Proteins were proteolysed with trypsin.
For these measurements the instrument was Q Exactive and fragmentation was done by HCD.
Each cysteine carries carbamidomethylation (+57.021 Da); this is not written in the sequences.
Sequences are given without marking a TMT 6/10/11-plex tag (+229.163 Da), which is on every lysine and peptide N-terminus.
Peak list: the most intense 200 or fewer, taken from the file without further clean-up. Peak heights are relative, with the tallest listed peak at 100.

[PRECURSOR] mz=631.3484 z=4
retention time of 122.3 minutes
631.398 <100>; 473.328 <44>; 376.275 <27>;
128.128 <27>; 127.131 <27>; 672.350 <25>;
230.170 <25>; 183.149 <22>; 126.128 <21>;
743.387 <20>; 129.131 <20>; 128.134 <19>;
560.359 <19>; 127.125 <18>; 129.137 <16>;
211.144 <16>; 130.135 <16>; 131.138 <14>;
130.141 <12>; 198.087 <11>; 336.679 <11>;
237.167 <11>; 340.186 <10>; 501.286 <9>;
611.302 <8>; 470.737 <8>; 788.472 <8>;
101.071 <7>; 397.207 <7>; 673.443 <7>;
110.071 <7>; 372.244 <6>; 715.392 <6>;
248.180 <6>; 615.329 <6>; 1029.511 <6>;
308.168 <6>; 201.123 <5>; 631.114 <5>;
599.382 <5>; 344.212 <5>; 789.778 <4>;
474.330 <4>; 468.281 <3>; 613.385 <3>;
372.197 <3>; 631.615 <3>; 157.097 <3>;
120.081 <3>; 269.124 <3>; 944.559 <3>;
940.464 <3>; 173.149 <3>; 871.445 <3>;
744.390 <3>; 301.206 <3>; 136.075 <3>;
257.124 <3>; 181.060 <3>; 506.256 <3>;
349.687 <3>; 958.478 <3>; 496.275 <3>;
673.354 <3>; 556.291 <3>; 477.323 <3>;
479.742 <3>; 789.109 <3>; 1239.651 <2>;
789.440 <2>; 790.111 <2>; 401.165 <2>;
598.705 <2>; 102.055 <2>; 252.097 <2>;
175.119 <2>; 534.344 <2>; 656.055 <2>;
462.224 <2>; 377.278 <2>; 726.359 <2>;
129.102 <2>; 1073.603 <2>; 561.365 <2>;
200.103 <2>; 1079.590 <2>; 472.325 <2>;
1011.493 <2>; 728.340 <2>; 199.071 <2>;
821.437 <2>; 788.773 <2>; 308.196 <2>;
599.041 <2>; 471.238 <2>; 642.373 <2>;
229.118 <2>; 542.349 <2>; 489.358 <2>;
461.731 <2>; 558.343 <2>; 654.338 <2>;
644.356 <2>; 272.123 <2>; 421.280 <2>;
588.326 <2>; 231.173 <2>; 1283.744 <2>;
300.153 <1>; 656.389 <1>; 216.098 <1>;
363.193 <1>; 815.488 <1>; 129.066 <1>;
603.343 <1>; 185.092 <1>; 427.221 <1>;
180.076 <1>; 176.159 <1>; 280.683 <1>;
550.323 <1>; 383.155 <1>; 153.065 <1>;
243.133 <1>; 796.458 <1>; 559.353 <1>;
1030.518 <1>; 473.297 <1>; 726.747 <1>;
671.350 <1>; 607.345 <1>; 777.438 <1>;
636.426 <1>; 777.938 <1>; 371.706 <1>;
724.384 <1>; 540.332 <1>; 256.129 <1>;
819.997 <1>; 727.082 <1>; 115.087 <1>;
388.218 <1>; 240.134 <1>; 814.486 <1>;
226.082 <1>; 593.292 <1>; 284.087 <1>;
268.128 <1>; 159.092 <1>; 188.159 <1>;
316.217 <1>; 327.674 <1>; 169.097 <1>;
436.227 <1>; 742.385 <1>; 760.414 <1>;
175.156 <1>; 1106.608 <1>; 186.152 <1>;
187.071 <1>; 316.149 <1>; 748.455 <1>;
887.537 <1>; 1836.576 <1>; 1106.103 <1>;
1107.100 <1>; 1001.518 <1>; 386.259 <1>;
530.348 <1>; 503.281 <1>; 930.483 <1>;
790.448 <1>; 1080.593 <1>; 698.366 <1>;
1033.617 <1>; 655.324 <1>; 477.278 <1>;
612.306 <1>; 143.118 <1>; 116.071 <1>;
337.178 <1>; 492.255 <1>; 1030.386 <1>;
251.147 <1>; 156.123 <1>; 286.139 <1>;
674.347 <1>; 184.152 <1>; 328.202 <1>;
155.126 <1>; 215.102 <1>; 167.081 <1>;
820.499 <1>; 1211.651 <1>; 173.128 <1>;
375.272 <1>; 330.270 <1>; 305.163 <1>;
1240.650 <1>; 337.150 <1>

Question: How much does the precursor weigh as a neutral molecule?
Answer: 2521.364 Da, from (m/z − 1.00728) × 4.

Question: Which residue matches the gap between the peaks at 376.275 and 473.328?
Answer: Here the gap is 97.053, a match for proline (P) with its residue mass of 97.053.

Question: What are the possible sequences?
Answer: AAENGAQSAPLPLEGVDISPK
Reliability: confident

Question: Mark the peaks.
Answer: 473.328 is y(2), 376.275 is y(1), 128.128 is reporter ion, 127.131 is reporter ion, 672.350 is b(5), 230.170 is tag ion, 183.149 is int PL-CO, 126.128 is reporter ion, 743.387 is b(6), 129.131 is reporter ion, 128.134 is reporter ion, 560.359 is y(3), 127.125 is reporter ion, 129.137 is reporter ion, 211.144 is int PL, 130.135 is reporter ion, 131.138 is reporter ion, 130.141 is reporter ion, 198.087 is int QS-H2O, 237.167 is y(2)^2+, 340.186 is int PLE, 501.286 is b(3), 611.302 is int PLEGVD, 788.472 is y(5), 101.071 is immonium Q, 397.207 is int PLEG, 673.443 is y(4), 372.244 is b(2), 715.392 is a(6), 615.329 is b(4), 1029.511 is b(9), 201.123 is int IS, 474.330 is y(2) 13C, 157.097 is int GV, 944.559 is y(7), 940.464 is b(8)-H2O, 871.445 is b(7), 744.390 is b(6) 13C, 301.206 is b(1), 257.124 is int GAQ, 958.478 is b(8), 496.275 is int PLEGV, 673.354 is b(5) 13C, 1239.651 is b(11), 401.165 is int EGVD, 102.055 is immonium E, 377.278 is y(1) 13C, 726.359 is b(6)-NH3, 129.102 is int GV-CO, 1073.603 is y(8), 561.365 is y(3) 13C, 200.103 is int AQ, 308.196 is int PLP, 642.373 is y(10)^2+, 229.118 is int DI, 542.349 is y(3)-H2O, 654.338 is b(5)-H2O, 644.356 is a(5), 272.123 is int GVD, 421.280 is int PLPL, 231.173 is tag ion 13C, 1283.744 is y(10), 300.153 is int LEG, 216.098 is int QS, 129.066 is int GA, 185.092 is int SP, 280.683 is y(3)^2+, 550.323 is int PLPLE, 243.133 is int LE, 1030.518 is b(9) 13C, 607.345 is int PLPLEG, 256.129 is int SAP, 268.128 is int EGV-H2O, 169.097 is int AP, 187.071 is int EG, 316.149 is int DIS, 887.537 is y(6), 1001.518 is a(9), 930.483 is a(8), 655.324 is b(5)-NH3, 612.306 is int PLEGVD 13C, 286.139 is int EGV, 184.152 is int PL-CO 13C, 215.102 is int VD, 167.081 is int SP-H2O, 1211.651 is a(11), 173.128 is int IS-CO, 1240.650 is b(11) 13C

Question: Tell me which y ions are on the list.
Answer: y1, y2, y3, y4, y5, y6, y7, y8 and y10.

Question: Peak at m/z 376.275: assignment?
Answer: The peak at m/z 376.275 is assigned to y(1), which represents the last residue (K), charge 1+.

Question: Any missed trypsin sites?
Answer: Count: 0.